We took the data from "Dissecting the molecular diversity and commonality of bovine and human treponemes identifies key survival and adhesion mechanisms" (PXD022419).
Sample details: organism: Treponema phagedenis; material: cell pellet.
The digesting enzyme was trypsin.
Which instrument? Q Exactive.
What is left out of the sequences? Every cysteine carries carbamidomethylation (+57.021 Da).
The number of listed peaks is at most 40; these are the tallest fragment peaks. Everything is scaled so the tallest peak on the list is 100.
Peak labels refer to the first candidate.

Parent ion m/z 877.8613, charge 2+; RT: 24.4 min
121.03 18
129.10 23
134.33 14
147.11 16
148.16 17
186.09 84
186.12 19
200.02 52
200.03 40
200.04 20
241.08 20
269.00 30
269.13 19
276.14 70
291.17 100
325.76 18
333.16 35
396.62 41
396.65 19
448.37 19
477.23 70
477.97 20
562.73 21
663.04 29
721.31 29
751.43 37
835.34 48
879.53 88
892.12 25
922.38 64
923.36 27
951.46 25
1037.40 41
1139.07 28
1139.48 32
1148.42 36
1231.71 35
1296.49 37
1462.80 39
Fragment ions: y3 = 291.17; b2 = 186.09; y5 = 477.23; y9 = 922.38; y8 = 835.34; b3 = 333.16; y7 = 721.31; y1-H2O = 129.10; y2-H2O = 186.12; y1 = 147.11
Plausible peptides:
  ANFQEENSNN(deam)EGESGK [0.75]
  ANFQEENSN(deam)NEGESGK [0.20]
The doubt is over which residue is modified.